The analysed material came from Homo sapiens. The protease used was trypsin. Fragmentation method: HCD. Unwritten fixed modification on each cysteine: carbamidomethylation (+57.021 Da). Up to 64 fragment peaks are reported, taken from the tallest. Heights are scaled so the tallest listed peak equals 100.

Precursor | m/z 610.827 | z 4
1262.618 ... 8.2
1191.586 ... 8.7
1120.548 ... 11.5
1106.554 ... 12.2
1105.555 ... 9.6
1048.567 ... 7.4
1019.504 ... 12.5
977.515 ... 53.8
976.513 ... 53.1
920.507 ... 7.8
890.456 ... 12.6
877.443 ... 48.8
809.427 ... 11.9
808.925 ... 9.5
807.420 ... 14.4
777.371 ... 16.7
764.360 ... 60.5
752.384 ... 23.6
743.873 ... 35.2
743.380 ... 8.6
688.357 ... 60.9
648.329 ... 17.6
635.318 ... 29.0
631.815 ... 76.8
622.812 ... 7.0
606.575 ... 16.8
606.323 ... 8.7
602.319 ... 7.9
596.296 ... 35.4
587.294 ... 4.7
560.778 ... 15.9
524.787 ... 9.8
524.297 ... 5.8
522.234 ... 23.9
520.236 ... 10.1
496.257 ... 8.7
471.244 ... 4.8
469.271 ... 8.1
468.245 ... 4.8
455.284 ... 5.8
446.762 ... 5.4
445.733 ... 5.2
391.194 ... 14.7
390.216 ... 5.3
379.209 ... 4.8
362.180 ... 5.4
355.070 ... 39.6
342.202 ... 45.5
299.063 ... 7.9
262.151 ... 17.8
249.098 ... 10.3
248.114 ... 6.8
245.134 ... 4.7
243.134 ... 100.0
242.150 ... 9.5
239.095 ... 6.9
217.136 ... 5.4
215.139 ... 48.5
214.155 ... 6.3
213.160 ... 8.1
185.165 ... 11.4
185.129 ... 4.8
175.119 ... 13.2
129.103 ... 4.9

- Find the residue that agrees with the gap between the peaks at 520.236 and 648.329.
  The peaks are 128.093 apart, matching lysine (K) with residue mass 128.095.

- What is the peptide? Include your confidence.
  QHLKSVMLQIAATELEKEESR, probability 99%

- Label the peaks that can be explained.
  175.119 y(1) +R, 262.151 y(2) +S, 391.194 y(3) +E, 520.236 y(4) +E, 648.329 y(5) +K, 777.371 y(6) +E, 890.456 y(7) +L, 445.733 y(7)(2+), 1019.504 y(8) +E, 1120.548 y(9) +T, 560.778 y(9)(2+), 1191.586 y(10) +A, 596.296 y(10)(2+), 1262.618 y(11) +A, 631.815 y(11)(2+), 688.357 y(12)(2+) +I, 752.384 y(13)(2+) +Q, 808.925 y(14)(2+) +L, 379.209 b(3) +QHL, 469.271 b(8)(2+), 587.294 y(10)-18(2+), 622.812 y(11)-18(2+), 743.380 y(13)-18(2+), 743.873 y(13)-17(2+), 248.114 b(2)-18, 249.098 b(2)-17, 362.180 b(3)-17, 807.420 b(7)-17, 920.507 b(8)-17, 1048.567 b(9)-17, 524.297 b(9)-18(2+), 524.787 b(9)-17(2+), 606.323 prec-18(4+), 606.575 prec-17(4+), 185.129 int. IA, 214.155 int. LQ-28, 215.139 int. EL-28, 217.136 int. ML-28, 242.150 int. LQ, 243.134 int. EL, 245.134 int. ML, 809.427 y(14)(2+)+i

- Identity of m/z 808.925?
  The ion observed at m/z 808.925 is y(14)(2+). It represents the last 14 residues (LQIAATELEKEESR), charge 2+.

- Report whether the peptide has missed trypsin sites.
  2 (after K4 and K17).

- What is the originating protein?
  Troponin I, fast skeletal muscle (TNNI2, P48788), residues 16 to 36.

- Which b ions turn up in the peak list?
  b3 and b8.